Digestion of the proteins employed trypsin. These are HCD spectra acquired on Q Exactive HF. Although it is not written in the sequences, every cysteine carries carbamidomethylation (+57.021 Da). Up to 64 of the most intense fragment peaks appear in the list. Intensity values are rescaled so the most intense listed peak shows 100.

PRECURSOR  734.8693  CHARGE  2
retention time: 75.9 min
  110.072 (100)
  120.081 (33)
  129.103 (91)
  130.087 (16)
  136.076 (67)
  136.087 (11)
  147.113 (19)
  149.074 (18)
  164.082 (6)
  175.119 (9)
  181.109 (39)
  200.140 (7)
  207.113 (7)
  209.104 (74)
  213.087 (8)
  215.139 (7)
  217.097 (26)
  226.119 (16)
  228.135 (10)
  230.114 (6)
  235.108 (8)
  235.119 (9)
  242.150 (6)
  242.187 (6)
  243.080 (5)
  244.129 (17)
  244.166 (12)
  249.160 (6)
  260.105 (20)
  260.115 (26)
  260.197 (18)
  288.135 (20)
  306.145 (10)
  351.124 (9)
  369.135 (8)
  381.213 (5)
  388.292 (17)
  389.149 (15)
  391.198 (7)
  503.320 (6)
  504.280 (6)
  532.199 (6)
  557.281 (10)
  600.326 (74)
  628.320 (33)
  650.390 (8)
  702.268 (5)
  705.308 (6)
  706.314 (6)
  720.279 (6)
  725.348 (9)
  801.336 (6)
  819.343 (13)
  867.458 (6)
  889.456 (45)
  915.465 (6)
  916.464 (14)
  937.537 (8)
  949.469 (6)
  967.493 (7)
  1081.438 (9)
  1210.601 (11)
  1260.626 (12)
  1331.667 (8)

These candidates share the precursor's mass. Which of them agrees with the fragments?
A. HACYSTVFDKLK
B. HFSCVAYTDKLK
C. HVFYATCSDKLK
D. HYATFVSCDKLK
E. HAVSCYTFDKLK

A
For the b and y ions, the match counts are 14 for A, 8 for B, 6 for C, 6 for D and 10 for E.

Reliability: 0.99
Peak annotations: [(110.072, "imm H"), (129.103, "y1-H2O"), (209.104, "b2"), (136.076, "imm Y"), (181.109, "a2"), (120.081, "imm F"), (147.113, "y1"), (260.197, "y2"), (244.129, "int. DK"), (388.292, "y3"), (130.087, "y1-NH3"), (819.343, "b7"), (1260.626, "y10"), (1081.438, "b9"), (351.124, "b3-H2O"), (1331.667, "y11"), (650.390, "y5"), (369.135, "b3"), (937.537, "y8"), (391.198, "int. FDK"), (801.336, "b7-H2O"), (720.279, "b6"), (503.320, "y4"), (504.280, "int. FDKL"), (532.199, "b4"), (242.187, "y2-H2O"), (702.268, "b6-H2O")]